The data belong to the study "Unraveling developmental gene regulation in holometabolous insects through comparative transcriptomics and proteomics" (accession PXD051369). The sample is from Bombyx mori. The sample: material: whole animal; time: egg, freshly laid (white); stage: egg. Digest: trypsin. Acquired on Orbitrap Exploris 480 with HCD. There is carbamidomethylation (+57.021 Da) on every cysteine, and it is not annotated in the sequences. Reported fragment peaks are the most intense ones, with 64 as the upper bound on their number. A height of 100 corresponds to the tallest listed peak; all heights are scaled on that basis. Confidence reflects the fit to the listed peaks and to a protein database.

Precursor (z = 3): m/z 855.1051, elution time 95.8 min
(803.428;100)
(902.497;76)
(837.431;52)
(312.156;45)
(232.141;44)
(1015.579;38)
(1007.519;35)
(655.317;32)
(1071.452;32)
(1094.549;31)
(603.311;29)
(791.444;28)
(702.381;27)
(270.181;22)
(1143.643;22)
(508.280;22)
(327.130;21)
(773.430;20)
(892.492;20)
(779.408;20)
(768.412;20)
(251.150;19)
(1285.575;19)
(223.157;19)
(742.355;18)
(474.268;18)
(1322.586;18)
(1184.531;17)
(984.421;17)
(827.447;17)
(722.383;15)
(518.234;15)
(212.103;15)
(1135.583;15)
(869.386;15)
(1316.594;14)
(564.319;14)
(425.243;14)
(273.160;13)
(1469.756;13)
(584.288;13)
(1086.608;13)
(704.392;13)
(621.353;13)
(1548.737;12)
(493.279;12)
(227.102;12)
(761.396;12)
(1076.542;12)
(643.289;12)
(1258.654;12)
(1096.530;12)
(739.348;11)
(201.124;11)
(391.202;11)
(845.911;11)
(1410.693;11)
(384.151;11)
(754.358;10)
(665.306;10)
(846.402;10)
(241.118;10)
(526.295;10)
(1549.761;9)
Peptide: HILEAGTGLDSPNDGALVTVELEGR (99%)
Modified residues: none
Molecular formula: C109H179N31O40
Mass error: +0.4 ppm
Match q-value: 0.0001
Protein: peptidylprolyl isomerase (FKBP59 homologue, Q5CCL2)
Residues: 137-161
Species: Bombyx mori
What each peak is:
y2: 232.141
y4: 474.268
y5: 603.311
y6: 702.381
y7: 803.428
y8: 902.497
y9: 1015.579
y10: 1086.608
y11: 1143.643
y12: 1258.654
y14: 1469.756
b2: 251.150
b4: 493.279
b5: 564.319
b7: 722.383
b8: 779.408
b9: 892.492
b10: 1007.519
b11: 1094.549
b15 2+: 739.348
b16: 1548.737
b8-H2O: 761.396
b11-H2O: 1076.542
a2: 223.157
int. VT: 201.124
int. PN: 212.103
int. PND: 327.130
int. PNDG: 384.151